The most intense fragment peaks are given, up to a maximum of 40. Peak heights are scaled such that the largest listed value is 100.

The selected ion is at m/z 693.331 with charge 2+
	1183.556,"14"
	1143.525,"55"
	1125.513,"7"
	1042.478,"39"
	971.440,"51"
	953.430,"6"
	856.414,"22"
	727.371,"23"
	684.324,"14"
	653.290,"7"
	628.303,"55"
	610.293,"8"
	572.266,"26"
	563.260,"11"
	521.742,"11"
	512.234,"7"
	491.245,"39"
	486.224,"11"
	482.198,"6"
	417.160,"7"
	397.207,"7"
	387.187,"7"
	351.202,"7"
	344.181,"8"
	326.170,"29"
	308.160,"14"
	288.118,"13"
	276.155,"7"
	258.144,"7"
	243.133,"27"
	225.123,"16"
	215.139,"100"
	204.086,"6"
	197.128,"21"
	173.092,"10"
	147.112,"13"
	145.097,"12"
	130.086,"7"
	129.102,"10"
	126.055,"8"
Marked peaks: 129.10 is y1-H2O | 130.09 is y1-NH3 | 145.10 is int(TA-CO) | 147.11 is y1 | 173.09 is int(TA) | 215.14 is a2 | 225.12 is b2-H2O | 243.13 is b2 | 258.14 is y2-H2O | 276.16 is y2 | 288.12 is int(TAD) | 326.17 is b3-H2O | 344.18 is b3 | 387.19 is y3-NH3 | 397.21 is b4-H2O | 417.16 is int(TADE) | 482.20 is int(HSQE) | 486.22 is y8(2+) | 491.25 is y4 | 512.23 is b5-H2O | 521.74 is y9(2+) | 563.26 is y10-H2O(2+) | 572.27 is y10(2+) | 610.29 is y5-H2O | 628.30 is y5 | 684.32 is p-H2O(2+) | 727.37 is y6 | 856.41 is y7 | 953.43 is y8-H2O | 971.44 is y8 | 1042.48 is y9 | 1125.51 is y10-H2O | 1143.53 is y10
Putative IDs:
* ELTADEVHSQEK | near certain, 99%
Modifications: none
Molecular formula: C57H92N16O24
Explained intensity: 90%
Bonds covered: 9 of 11
Source protein: Uncharacterized protein (MARPO_0081s0068, A0A2R6WKH0)
Residues: 3160-3171
Species: Marchantia polymorpha

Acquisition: Species sampled: Marchantia polymorpha. The protein sample was treated with trypsin for digestion. The instrument in this experiment was Orbitrap Exploris 480; ions were fragmented by HCD.